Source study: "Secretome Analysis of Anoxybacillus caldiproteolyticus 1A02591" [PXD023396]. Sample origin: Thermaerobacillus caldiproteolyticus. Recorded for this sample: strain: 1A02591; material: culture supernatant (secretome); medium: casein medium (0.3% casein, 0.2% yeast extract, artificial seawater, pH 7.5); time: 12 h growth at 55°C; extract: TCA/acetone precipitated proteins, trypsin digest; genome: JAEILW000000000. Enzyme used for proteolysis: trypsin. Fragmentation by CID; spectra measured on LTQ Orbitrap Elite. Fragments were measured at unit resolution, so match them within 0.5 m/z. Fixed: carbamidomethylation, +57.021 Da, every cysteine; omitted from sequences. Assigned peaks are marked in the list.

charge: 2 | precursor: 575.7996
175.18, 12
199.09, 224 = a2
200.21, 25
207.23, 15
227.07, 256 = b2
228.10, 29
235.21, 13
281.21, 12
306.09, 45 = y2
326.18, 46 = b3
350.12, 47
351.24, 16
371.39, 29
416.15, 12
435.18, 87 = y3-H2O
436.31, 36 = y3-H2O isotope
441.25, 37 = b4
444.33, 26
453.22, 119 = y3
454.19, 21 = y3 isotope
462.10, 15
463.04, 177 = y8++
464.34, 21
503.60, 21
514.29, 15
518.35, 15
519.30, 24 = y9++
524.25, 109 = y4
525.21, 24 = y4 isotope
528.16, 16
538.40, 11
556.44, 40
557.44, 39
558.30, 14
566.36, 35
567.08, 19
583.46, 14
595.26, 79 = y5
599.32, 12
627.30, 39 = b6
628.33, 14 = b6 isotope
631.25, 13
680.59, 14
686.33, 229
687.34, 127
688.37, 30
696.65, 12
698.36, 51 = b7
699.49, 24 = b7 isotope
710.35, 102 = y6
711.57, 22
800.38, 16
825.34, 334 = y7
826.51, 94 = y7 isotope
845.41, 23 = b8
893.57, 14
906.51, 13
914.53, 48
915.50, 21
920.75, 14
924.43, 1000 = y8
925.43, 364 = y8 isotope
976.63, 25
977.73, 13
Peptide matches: {"LIVDDAAFMR": 0.99}
Molecular formula: C51H83N13O15S; Calculated mass: 1149.5852 Da; Mass error: -0.5 ppm; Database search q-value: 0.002; From protein: Two-component system chemotaxis response regulator CheY (HNR31_000752, A0A7V9Z4P0); Location: 5-14; Order not shown by the fragments: M9-R10